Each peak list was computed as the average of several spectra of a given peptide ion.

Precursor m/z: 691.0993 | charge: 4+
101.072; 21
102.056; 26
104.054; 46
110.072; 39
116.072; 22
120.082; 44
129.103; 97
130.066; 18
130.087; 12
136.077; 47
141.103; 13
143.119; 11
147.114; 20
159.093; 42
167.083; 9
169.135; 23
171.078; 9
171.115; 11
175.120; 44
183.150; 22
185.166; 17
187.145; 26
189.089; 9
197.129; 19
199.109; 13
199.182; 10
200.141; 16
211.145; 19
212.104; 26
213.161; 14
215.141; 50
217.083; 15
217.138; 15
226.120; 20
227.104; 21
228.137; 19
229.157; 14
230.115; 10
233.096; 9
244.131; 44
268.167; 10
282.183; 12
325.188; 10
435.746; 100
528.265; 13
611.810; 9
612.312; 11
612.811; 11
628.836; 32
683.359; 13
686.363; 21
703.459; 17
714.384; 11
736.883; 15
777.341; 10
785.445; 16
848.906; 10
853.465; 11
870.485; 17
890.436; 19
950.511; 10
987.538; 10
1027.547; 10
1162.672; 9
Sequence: MITHISPLGSMDMLSQLEVDM(ox)LKR
Confidence: long shot
Other candidates: MITHISPLGSMDM(ox)LSQLEVDMLKR (long shot); MITHISPLGSM(ox)DMLSQLEVDMLKR (long shot)
Localization is not certain.
Labelled peaks (first sequence): 101.072 immonium Q; 102.056 immonium E; 104.054 immonium M; 110.072 immonium H; 175.120 y1; 200.141 y3-NH3²⁺; 217.138 a2; 683.359 b6; 950.511 b9

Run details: Sample: Escherichia coli. Fragmentation | HCD.